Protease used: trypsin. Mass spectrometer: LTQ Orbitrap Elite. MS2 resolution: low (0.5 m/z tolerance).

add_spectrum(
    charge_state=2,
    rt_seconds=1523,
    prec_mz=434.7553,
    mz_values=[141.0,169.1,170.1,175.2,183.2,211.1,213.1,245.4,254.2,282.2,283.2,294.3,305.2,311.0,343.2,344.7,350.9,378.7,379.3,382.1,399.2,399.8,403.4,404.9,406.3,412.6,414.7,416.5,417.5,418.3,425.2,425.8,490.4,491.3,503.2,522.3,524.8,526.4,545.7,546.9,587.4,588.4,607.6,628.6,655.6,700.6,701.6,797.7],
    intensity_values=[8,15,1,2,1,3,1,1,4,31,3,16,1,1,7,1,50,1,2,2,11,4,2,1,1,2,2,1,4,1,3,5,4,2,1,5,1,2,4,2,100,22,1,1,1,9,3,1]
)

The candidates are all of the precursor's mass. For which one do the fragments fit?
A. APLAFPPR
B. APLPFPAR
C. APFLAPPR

Answer: B
How many b and y ions match? 9 for A, 14 for B and 6 for C.

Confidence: 0.99
Interpreted peaks:
| m/z | ion |
|---|---|
| 141.0 | a(2) |
| 169.1 | b(2) |
| 175.2 | y(1) |
| 254.2 | a(3) |
| 282.2 | b(3) |
| 294.3 | y(5)++ |
| 343.2 | y(3) |
| 350.9 | y(6)++ |
| 399.2 | y(7)++ |
| 425.8 | parent-H2O++ |
| 490.4 | y(4) |
| 491.3 | y(4) isotope |
| 587.4 | y(5) |
| 588.4 | y(5) isotope |
| 700.6 | y(6) |
| 701.6 | y(6) isotope |